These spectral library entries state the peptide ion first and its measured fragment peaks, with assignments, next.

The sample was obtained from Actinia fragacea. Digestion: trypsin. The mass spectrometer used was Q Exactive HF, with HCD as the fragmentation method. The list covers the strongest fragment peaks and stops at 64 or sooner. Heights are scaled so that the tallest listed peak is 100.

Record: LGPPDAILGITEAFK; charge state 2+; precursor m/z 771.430
<pre>
1274.69 ... 37.89 <y12>
1177.63 ... 5.89 <b12>
1078.56 ... 2.68
1062.61 ... 7.87 <y10>
1007.53 ... 3.67
991.58 ... 11.85 <y9>
884.78 ... 1.88
878.49 ... 25.78 <y8>
797.48 ... 2.65
777.44 ... 5.21 <b8>
765.41 ... 21.39 <y7>
708.39 ... 2.77 <y6>
686.38 ... 100.00 <y13^2+>
664.36 ... 5.28 <b7>
654.62 ... 2.13
637.85 ... 5.60 <y12^2+>
636.37 ... 2.44 <a7>
625.58 ... 2.22
607.34 ... 4.24 <int(PPDAIL)>
595.30 ... 10.00 <y5>
567.31 ... 2.23 <int(PDAILG)>
551.28 ... 5.49 <b6>
523.28 ... 3.33 <a6>
494.26 ... 8.06 <y4>
480.25 ... 2.28 <b5>
472.24 ... 2.58
467.32 ... 2.08
466.26 ... 2.93
444.94 ... 2.19
438.20 ... 2.68
434.24 ... 2.18
397.20 ... 2.38 <int(PDAI)>
381.17 ... 4.70 <int(PPDA)>
367.16 ... 3.04 <int(GPPD)>
365.22 ... 7.62 <b4>
310.14 ... 9.94 <int(PPD)>
303.78 ... 3.64
294.18 ... 6.49 <y2>
284.12 ... 6.95 <int(PDA)>
269.35 ... 2.15
233.09 ... 2.02
195.11 ... 2.10 <int(PP)>
171.09 ... 1.89
168.05 ... 1.69
155.08 ... 7.50 <int(GP)>
148.49 ... 1.87
147.11 ... 7.29 <y1>
130.09 ... 3.45 <y1-NH3>
129.10 ... 9.39 <y1-H2O>
127.09 ... 7.16 <int(GP-CO)>
120.08 ... 6.59 <immonium F>
106.53 ... 1.82
104.13 ... 2.00
</pre>
Confidence: 99%

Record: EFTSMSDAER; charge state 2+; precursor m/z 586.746
<pre>
924.26 ... 10.42
896.37 ... 88.07 <y8>
815.46 ... 8.60
795.33 ... 83.74 <y7>
777.32 ... 7.60 <y7-H2O>
742.44 ... 7.82
708.29 ... 61.70 <y6>
649.28 ... 8.92
577.25 ... 100.00 <y5>
490.22 ... 18.16 <y4>
463.24 ... 12.04
435.25 ... 14.35
429.18 ... 26.02
428.28 ... 11.48
411.17 ... 22.21
401.18 ... 15.88
375.20 ... 47.84 <y3>
368.17 ... 22.31
367.17 ... 13.75
366.16 ... 11.03
360.15 ... 17.25 <b3-H2O>
350.16 ... 26.90
349.16 ... 26.11
348.15 ... 16.09
342.14 ... 7.94
332.16 ... 8.97
328.19 ... 17.46
314.15 ... 7.09
303.78 ... 11.21
303.17 ... 7.36
299.17 ... 12.31
277.12 ... 23.00 <b2>
266.12 ... 26.82
265.12 ... 24.08
260.20 ... 17.59
259.11 ... 22.33 <b2-H2O>
249.14 ... 7.38
249.12 ... 89.84 <a2>
248.07 ... 7.65
237.12 ... 26.51
231.11 ... 36.75
230.08 ... 8.45
229.12 ... 13.50
215.14 ... 26.23
201.12 ... 7.73
187.14 ... 17.98
186.09 ... 9.38
185.13 ... 9.88
175.12 ... 55.38 <y1>
171.08 ... 13.20
161.09 ... 8.23
159.11 ... 14.55
158.09 ... 7.88 <y1-NH3>
147.11 ... 16.53
143.12 ... 7.64
143.08 ... 7.31
136.08 ... 9.13
130.09 ... 7.17
129.10 ... 10.35
120.08 ... 33.13 <immonium F>
110.07 ... 10.77
105.07 ... 16.78
104.05 ... 11.69 <immonium M>
102.06 ... 13.48 <a1>
</pre>
Confidence: 99%

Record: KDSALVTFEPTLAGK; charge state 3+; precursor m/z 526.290
<pre>
963.51 ... 6.78 <y9>
920.51 ... 32.81
918.51 ... 16.42
862.46 ... 16.65 <b8>
841.38 ... 8.35
839.45 ... 21.00
838.45 ... 10.04
833.48 ... 20.90
831.48 ... 10.66
715.39 ... 36.45 <b7>
697.38 ... 32.01 <b7-H2O>
692.38 ... 6.65
632.36 ... 14.25
631.36 ... 11.86
614.35 ... 27.44 <b6>
586.35 ... 88.57 <y6>
568.34 ... 6.14 <y6-H2O>
562.33 ... 6.40
515.28 ... 32.79 <b5>
489.30 ... 13.12 <y5>
487.28 ... 7.01 <a5>
475.24 ... 8.75
474.24 ... 5.52
402.20 ... 6.29 <b4>
388.25 ... 17.46 <y4>
387.18 ... 5.91
383.23 ... 14.45 <int(PTLA)>
357.25 ... 7.79
356.14 ... 9.00
349.20 ... 7.01 <b7-H2O^2+>
312.19 ... 9.03 <int(PTL)>
293.68 ... 17.47 <y6^2+>
277.12 ... 14.20 <int(FE)>
275.17 ... 29.66 <y3>
274.10 ... 5.98 <int(DSA)>
249.12 ... 21.59 <int(TF)>
244.16 ... 49.80
244.13 ... 11.52 <b2>
227.10 ... 6.15 <b2-NH3>
226.15 ... 7.78
221.13 ... 20.92 <int(TF-CO)>
221.07 ... 5.87
219.08 ... 11.04
213.16 ... 8.92 <int(LV)>
211.31 ... 5.41
204.13 ... 15.55 <y2>
201.12 ... 5.65 <int(VT)>
199.11 ... 10.63 <int(PT)>
193.08 ... 11.27
191.08 ... 21.51
185.16 ... 17.76 <int(LV-CO)>
181.10 ... 9.70 <int(PT-H2O)>
173.13 ... 11.25 <int(VT-CO)>
171.11 ... 6.59 <int(PT-CO)>
148.06 ... 9.99
147.11 ... 13.53 <y1>
146.06 ... 17.13
143.12 ... 7.69
136.08 ... 6.36
129.10 ... 22.49 <y1-H2O>
120.08 ... 100.00 <immonium F>
106.05 ... 27.34
104.05 ... 58.50
102.05 ... 21.36 <immonium E>
</pre>
Confidence: 99%